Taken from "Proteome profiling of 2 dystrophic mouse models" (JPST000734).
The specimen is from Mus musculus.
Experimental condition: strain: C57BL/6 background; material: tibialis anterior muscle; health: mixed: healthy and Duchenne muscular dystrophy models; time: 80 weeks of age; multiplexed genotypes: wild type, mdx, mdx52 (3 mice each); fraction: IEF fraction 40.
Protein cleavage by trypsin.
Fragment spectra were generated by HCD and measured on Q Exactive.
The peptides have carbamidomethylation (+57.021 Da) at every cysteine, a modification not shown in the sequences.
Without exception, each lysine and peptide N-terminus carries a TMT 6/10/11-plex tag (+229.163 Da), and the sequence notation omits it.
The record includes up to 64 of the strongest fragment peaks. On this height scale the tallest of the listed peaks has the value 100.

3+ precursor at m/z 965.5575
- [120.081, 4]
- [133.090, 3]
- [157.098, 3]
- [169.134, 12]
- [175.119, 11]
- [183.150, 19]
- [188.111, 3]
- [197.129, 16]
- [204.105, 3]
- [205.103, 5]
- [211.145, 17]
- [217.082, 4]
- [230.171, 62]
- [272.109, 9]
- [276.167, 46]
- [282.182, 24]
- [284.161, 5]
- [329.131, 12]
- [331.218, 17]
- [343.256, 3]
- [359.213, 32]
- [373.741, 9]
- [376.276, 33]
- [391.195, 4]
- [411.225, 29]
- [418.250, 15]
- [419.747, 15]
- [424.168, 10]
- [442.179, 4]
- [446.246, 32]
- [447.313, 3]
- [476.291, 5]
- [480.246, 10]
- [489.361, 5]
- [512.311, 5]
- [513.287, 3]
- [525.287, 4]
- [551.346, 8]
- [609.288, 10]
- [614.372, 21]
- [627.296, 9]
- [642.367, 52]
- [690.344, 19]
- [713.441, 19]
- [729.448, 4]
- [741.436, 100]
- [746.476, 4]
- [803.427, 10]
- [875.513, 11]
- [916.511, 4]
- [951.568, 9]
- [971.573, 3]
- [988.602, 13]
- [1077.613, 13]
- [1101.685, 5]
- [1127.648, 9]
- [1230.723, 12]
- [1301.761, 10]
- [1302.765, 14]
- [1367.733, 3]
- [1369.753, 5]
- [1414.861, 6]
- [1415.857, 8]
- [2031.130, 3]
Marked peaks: 376.276 y1; 746.476 y4; 373.741 y4++; 875.513 y5; 988.602 y6; 1101.685 y7; 551.346 y7++; 1230.723 y8; 1301.761 y9; 1414.861 y10; 1077.613 y17++; 359.213 b1; 446.246 b2; 642.367 b4; 741.436 b5; 951.568 b7; 1367.733 b11; 729.448 y4-NH3; 971.573 y6-NH3; 525.287 b3-H2O; 331.218 a1; 418.250 a2; 614.372 a4; 713.441 a5; 169.134 PV-CO internal; 183.150 PL-CO internal; 197.129 PV internal; 211.145 PL internal; 217.082 ES internal; 282.182 PLA internal; 284.161 SPV internal; 411.225 PLAE internal; 627.296 PLAESE internal; 230.171 cleaved tag; 1302.765 y9 iso1; 1415.857 y10 iso1
Assignment: ESPVVPLAESELLAEILEE(+14.02)ARK (0.75); or ESPVVPLAESELLAEILEEAR(+14.02)K (0.10)
Too few site-determining ions to place the modification firmly.
Protein: Trans-1,2-dihydrobenzene-1,2-diol dehydrogenase (Dhdh, Q9DBB8)
Precursor neutral mass: 2893.651 Da